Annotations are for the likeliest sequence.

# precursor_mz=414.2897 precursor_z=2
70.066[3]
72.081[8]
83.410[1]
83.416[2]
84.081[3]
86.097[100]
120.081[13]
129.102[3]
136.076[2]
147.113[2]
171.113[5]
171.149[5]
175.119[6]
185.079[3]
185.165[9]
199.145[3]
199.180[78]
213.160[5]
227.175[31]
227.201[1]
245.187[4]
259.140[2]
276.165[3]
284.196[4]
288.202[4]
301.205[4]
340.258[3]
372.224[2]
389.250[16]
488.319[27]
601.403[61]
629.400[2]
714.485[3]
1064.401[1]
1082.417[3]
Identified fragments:
175.119  y1 +R
276.165  y2 +T
389.250  y3 +L
488.319  y4 +V
601.403  y5 +I
301.205  y5^2
714.485  y6 +I
227.175  b2 +LI
340.258  b3 +I
259.140  y2-NH3
372.224  y3-NH3
199.180  a2
185.165  IV-CO internal
213.160  IV internal
72.081  imm. V
86.097  imm. L/I
Sequence: LIIVLTR (confident)
Modifications: none | Precursor error: +1.0 ppm | Neutral mass: 826.565 Da | Order not fixed by the main ion series: none

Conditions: This one is from Arabidopsis thaliana. Experimental condition: strain: Col-0; material: root; treatment: biotin 150 µM, 1 h; extract: streptavidin pull-down of biotinylated proteins. Proteins were proteolysed with trypsin. Instrument: Q Exactive HF. The peak lists were processed by MaxQuant, which moves fragments of known charge to their 1+ m/z.